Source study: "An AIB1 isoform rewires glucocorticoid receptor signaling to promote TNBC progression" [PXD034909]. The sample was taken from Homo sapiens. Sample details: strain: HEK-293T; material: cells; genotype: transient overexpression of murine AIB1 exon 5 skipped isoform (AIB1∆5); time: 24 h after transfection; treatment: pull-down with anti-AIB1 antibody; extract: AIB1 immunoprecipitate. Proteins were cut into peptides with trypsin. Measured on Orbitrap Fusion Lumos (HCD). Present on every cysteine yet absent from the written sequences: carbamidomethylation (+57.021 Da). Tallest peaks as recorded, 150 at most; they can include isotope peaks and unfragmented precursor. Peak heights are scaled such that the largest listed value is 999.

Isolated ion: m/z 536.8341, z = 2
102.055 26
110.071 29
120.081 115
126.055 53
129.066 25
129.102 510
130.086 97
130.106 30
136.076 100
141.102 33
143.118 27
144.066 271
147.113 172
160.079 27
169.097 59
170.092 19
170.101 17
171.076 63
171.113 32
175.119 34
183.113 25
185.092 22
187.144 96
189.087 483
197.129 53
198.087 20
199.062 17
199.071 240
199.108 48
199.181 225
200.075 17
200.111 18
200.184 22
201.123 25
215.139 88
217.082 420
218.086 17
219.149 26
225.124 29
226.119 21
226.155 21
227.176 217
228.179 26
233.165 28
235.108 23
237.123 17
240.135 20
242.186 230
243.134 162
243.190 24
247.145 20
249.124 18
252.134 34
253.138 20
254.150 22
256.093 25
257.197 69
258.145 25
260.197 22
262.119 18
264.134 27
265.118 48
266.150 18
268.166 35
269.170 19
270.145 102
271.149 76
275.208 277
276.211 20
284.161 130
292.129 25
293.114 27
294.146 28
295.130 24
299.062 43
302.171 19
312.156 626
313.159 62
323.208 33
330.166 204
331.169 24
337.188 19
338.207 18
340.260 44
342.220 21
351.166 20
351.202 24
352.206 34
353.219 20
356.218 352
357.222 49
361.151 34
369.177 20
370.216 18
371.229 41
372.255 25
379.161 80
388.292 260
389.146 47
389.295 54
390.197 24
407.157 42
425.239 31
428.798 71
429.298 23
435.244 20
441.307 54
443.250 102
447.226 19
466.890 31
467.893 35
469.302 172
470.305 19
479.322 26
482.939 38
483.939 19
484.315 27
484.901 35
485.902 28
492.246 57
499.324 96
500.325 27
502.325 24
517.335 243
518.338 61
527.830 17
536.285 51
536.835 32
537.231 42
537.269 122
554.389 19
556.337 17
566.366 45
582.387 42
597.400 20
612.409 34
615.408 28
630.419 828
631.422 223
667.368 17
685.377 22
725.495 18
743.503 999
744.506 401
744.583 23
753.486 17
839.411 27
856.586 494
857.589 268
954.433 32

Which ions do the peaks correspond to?
102.055 a1, 129.102 y1-H2O, 130.086 y1-NH3, 130.106 y1-H2O isotope, 147.113 y1, 215.139 a2, 225.124 b2-H2O, 242.186 y2-H2O, 243.134 b2, 243.190 y2-H2O isotope, 260.197 y2, 302.171 a3, 312.156 b3-H2O, 313.159 b3-H2O isotope, 330.166 b3, 331.169 b3 isotope, 371.229 y3-H2O, 372.255 y6++, 425.239 b4-H2O, 443.250 b4, 484.315 LLKE internal, 499.324 y4-H2O, 500.325 y4-H2O isotope, 517.335 y4, 518.338 y4 isotope, 527.830 precursor-H2O++, 536.835 precursor++, 556.337 b5, 612.409 y5-H2O, 630.419 y5, 631.422 y5 isotope, 725.495 y6-H2O, 743.503 y6, 744.506 y6 isotope

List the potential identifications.
EISLLKELK
ID confidence: 95%

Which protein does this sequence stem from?
Cyclin-dependent kinase 3 (CDK3, Q00526), residues 51 to 59.

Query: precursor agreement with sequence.
Against the calculated m/z of 536.8343, the error is -0.3 ppm.

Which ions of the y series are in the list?
y1, y2, y4, y5 and y6.